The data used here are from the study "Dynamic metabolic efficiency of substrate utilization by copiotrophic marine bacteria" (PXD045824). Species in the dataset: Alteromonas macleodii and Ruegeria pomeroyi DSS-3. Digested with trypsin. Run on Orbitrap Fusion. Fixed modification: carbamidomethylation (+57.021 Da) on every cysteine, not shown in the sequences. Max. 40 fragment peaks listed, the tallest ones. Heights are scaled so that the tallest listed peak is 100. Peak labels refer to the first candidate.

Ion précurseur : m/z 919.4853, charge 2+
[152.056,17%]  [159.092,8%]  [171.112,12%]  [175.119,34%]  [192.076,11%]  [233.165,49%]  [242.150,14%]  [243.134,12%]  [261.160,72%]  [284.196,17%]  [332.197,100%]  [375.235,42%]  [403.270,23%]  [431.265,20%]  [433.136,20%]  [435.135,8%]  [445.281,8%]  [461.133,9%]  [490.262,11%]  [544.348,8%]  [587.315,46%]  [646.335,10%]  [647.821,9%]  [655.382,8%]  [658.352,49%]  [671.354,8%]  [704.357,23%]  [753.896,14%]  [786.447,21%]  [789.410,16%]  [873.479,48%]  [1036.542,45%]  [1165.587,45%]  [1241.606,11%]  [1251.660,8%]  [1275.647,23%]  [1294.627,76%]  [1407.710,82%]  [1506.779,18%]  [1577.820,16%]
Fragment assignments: y1 (175.119), y3 (375.235), y4 (490.262), y5 (587.315), y6 (658.352), y7 (786.447), y8 (873.479), y9 (1036.542), y10 (1165.587), y11 (1294.627), y11++ (647.821), y12 (1407.710), y12++ (704.357), y13 (1506.779), y13++ (753.896), y14 (1577.820), y14++ (789.410), b2 (261.160), b3 (332.197), b4 (431.265), b5 (544.348), b11 (1251.660), b6-H2O (655.382), a2 (233.165), a4 (403.270), int. AV (171.112), int. LE (243.134), int. LAV (284.196)
Sequences that fit: {"FLAVLEEYSKAPDVTR": "confident"}
Modifications: none
Calculated monoisotopic mass: 1836.9622 Da
Intensity explained: 86%
Cleavages seen: 13 of 15
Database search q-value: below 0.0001
Source protein: Protein HflK (SPO1329, Q5LTT3)
Residues: 320-335
Species: Ruegeria pomeroyi
Order not fixed by the main ion series: F1-L2, V14-T15